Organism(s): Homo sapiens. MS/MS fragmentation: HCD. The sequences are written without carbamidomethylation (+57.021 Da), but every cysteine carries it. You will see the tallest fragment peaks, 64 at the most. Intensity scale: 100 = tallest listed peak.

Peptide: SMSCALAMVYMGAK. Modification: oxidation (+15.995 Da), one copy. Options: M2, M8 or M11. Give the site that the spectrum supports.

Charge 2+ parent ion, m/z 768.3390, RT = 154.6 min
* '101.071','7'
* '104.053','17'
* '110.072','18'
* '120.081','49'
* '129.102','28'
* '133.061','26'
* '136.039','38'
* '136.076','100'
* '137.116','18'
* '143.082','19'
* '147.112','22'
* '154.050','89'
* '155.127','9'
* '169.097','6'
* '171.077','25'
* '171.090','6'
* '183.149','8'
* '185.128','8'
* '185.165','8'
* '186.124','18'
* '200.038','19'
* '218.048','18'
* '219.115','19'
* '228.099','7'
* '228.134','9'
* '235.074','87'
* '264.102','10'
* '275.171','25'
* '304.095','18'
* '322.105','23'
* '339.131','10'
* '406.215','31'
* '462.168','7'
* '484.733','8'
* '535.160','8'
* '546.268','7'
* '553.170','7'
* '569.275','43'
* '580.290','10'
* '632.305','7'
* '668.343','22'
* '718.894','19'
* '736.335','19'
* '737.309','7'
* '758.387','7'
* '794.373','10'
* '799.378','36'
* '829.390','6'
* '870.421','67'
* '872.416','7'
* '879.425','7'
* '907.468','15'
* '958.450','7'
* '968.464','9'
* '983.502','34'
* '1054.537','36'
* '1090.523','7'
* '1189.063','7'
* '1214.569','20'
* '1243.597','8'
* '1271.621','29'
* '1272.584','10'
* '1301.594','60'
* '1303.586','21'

The position is M2, as in SM[Oxidation]SCALAMVYMGAK. The modification must be on M2, not on M8, to fit b2+ at 235.074, y8+ at 870.421 and y12+ at 1301.594. A modification at M2 accounts for b2+ at 235.074, y8+ at 870.421 and y12+ at 1301.594, whereas one at M11 does not.

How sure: near certain, 99%
Peak labels: 104.05 is Imm-M; 129.10 is y1-H2O+; 136.08 is Imm-Y; 147.11 is y1+; 171.08 is b2-CH4SO+; 185.13 is internal AL; 235.07 is b2+; 275.17 is y3+; 304.10 is b3-H2O+; 322.11 is b3+; 406.22 is y4+; 535.16 is b5-H2O+; 553.17 is b5+; 569.28 is y5+; 668.34 is y6+; 736.34 is precursor-CH4SO++; 799.38 is y7+; 870.42 is y8+; 983.50 is y9+; 1054.54 is y10+; 1214.57 is y11+; 1301.59 is y12+